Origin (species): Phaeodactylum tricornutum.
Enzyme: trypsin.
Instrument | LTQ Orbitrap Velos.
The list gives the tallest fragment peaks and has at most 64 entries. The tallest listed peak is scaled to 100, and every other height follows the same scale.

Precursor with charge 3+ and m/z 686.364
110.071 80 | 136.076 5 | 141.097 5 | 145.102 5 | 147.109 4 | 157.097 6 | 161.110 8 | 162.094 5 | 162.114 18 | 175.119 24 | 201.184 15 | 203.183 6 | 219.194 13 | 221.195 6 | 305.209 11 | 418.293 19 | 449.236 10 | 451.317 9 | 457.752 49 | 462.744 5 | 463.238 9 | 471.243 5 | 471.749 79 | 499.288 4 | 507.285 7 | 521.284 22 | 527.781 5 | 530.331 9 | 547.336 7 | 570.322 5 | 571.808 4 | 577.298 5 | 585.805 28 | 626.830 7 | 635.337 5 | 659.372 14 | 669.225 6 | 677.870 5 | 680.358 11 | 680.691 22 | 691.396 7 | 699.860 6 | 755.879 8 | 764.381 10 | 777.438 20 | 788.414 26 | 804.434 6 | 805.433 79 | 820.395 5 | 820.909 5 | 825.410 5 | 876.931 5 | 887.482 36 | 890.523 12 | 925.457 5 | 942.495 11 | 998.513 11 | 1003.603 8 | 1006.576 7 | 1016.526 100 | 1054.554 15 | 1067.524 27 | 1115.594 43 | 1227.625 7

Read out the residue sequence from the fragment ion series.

The 3+ precursor ion, m/z 686.364, has neutral mass 2056.070 Da.

y series, read from the C-terminus, beginning at water plus a proton (19.018):
y1 175.119: +156.101 = R
y? 530.331: +355.212 = an unassigned stretch
y? 659.372: +129.041 = E
y? 788.414: +129.042 = E
y? 887.482: +99.068 = V
y? 1016.526: +129.044 = E
y? 1115.594: +99.068 = V
From the last y ion to the intact peptide (MH+): 941.48 = an unassigned stretch

Start at 1.007 (a proton) and follow the b series from the N-terminus:
b1 418.293: +417.286 = L/I with the terminal +304.21
b2 547.336: +129.043 = E
b4 691.396: +144.060 = perhaps G + S (order unknown)
b5 805.433: +114.037 = N
b6 942.495: +137.062 = H

Partial sequence: (itraq8)-LE[gap 144.060]NHVEVEE[gap 355.212]R. L = Leu or Ile.

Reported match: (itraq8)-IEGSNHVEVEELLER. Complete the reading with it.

GS weighs 144.053, for the gap of 144.060.
LLE weighs 355.211, for the gap of 355.212.
Total: 2056.074 Da calculated, 2056.070 Da from the precursor.

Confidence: 0.99
Labelled peaks: 110.071 -> imm. H | 175.119 -> y1 | 418.293 -> b1 | 462.744 -> b6-H2O 2+ | 463.238 -> b6-NH3 2+ | 471.243 -> internal VEEL | 471.749 -> b6 2+ | 521.284 -> b7 2+ | 530.331 -> y4 | 547.336 -> b2 | 577.298 -> b8-NH3 2+ | 585.805 -> b8 2+ | 626.830 -> y10 2+ | 635.337 -> b9 2+ | 659.372 -> y5 | 680.358 -> precursor-H2O 3+ | 680.691 -> precursor-NH3 3+ | 691.396 -> b4 | 699.860 -> b10 2+ | 755.879 -> y13 2+ | 764.381 -> b11 2+ | 777.438 -> a5 | 788.414 -> y6 | 805.433 -> b5 | 820.395 -> y14 2+ | 887.482 -> y7 | 925.457 -> b6-NH3 | 942.495 -> b6 | 998.513 -> y8-H2O | 1016.526 -> y8 | 1115.594 -> y9